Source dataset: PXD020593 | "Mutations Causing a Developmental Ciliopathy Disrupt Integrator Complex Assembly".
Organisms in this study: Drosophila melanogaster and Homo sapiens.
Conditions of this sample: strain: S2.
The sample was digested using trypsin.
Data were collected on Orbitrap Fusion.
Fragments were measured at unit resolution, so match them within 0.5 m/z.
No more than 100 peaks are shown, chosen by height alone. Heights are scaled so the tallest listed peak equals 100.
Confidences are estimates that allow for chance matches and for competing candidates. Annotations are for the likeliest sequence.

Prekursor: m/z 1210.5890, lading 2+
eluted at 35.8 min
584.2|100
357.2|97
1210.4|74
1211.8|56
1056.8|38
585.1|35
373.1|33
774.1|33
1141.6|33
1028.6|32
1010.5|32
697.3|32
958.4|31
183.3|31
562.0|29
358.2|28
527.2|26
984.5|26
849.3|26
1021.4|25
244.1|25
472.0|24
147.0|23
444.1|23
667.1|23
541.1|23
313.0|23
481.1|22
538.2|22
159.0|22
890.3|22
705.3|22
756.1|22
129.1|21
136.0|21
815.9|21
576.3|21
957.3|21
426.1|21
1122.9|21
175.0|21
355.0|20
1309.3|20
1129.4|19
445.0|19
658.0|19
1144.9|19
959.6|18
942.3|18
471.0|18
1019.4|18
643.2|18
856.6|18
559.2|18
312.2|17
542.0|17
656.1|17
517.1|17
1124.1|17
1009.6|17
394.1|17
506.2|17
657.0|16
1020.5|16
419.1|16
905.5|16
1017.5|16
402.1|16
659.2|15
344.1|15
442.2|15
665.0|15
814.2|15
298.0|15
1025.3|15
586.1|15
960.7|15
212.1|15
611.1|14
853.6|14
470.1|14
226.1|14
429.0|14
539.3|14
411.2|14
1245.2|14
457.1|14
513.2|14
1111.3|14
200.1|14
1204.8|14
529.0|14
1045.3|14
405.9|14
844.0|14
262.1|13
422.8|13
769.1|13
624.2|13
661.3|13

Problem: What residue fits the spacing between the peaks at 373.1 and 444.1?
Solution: The interval measures 71.0 and matches alanine (A), residue mass 71.0.

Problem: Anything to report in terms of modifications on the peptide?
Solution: Yes, the peptide is modified: carbamidomethylation on C6, carbamidomethylation on C10, carbamidomethylation on C12 and oxidation on M15.

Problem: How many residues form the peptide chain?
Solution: Residues: 23.

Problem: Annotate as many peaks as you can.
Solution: 147.0: y1 +K, 357.2: y3 +PL, 527.2: y5 +GL, 584.2: y6 +G, 697.3: y7 +I, 1028.6: y10 +AM[Oxidation]L, 1141.6: y11 +L, 373.1: b4, 444.1: b5 +A, 774.1: b8 +C[Carbamidomethyl]AV, 129.1: y1-H2O, 1010.5: y10-H2O, 355.0: b4-H2O, 426.1: b5-H2O, 358.2: y3 isotope, 585.1: y6 isotope

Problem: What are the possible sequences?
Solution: GSIDAC[Carbamidomethyl]AVNC[Carbamidomethyl]AC[Carbamidomethyl]LAM[Oxidation]LIGGLPLK (99%)

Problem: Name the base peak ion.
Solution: The peak at m/z 584.2 belongs to y6, i.e. the last 6 residues (GGLPLK), charge 1+.

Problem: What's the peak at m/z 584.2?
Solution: m/z 584.2 represents y6, namely the last 6 residues (GGLPLK), charge 1+.

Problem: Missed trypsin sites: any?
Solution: Missed sites: 0.

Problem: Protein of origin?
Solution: GM01970p (Rrp46, Q95TW1, Drosophila melanogaster), residues 113 to 135.